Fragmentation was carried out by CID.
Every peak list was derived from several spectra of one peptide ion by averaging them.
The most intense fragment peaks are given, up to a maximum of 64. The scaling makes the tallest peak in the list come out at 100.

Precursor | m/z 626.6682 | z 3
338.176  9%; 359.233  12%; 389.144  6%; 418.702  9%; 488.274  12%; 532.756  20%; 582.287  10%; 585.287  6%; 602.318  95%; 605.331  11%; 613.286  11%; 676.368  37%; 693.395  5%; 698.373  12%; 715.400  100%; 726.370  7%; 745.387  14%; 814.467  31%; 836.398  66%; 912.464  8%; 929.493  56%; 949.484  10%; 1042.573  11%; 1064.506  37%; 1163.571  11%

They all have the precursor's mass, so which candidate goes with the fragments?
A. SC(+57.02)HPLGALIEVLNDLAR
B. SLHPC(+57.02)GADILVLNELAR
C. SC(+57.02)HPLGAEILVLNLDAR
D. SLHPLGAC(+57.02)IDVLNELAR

Answer D: SLHPLGAC(+57.02)IDVLNELAR. b and y ions matched in the spectrum: 6 for A, 10 for B, 0 for C and 17 for D.

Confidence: 99%
Fragment matches:
* 338.18 = b3
* 359.23 = y3
* 389.14 = internal-C(+57.02)ID
* 418.70 = b8++
* 488.27 = y4
* 532.76 = b10++
* 582.29 = b11++
* 585.29 = y5-NH3
* 602.32 = y5
* 605.33 = b6
* 676.37 = b7
* 698.37 = y6-NH3
* 715.40 = y6
* 814.47 = y7
* 836.40 = b8
* 912.46 = y8-NH3
* 929.49 = y8
* 949.48 = b9
* 1042.57 = y9
* 1064.51 = b10
* 1163.57 = b11